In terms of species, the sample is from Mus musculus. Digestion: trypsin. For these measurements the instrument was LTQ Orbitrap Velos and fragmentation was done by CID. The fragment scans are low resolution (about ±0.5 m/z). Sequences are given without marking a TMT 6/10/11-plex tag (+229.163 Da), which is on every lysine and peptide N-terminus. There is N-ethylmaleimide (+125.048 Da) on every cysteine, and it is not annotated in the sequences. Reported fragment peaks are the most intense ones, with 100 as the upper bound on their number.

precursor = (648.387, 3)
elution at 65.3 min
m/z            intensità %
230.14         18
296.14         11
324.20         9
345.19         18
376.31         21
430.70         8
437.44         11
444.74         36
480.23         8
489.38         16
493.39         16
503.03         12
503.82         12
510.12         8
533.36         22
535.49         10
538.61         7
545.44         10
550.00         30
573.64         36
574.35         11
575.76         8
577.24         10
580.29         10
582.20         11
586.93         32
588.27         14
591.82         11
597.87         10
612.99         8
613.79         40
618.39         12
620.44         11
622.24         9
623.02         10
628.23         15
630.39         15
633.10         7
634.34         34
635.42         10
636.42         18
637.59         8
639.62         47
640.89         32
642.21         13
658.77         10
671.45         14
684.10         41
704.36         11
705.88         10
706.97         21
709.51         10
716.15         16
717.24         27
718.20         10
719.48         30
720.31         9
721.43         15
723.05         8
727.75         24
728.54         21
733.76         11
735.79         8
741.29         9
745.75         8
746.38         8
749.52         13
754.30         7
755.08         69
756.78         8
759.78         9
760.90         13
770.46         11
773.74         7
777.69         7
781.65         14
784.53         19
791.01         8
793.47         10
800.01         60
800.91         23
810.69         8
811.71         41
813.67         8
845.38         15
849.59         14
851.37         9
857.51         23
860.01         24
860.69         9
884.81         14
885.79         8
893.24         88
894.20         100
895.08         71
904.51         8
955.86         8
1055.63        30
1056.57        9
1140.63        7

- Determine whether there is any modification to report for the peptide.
  None.

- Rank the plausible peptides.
  DWKPLQCLK (very high, 99%)

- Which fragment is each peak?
  - y8++, 800.01
- b6++, 613.79
- b3++, 444.74
- b5++, 550.00
- y6+, 1055.63
- y3+, 717.24
- y7++, 706.97
- y1+, 376.31
- b8++, 784.53
- b1+, 345.19
- b4++, 493.39
- y2+, 489.38
- y4+, 845.38
- y3+ M+1, 718.20
- y6+ M+1, 1056.57

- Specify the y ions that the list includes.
  y1, y2, y3, y4, y6, y7 and y8.

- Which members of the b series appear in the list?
  b1, b3, b4, b5, b6 and b8.

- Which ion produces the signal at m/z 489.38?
  m/z 489.38 is assigned as y2+, that is, the last 2 residues (LK), charge 1+.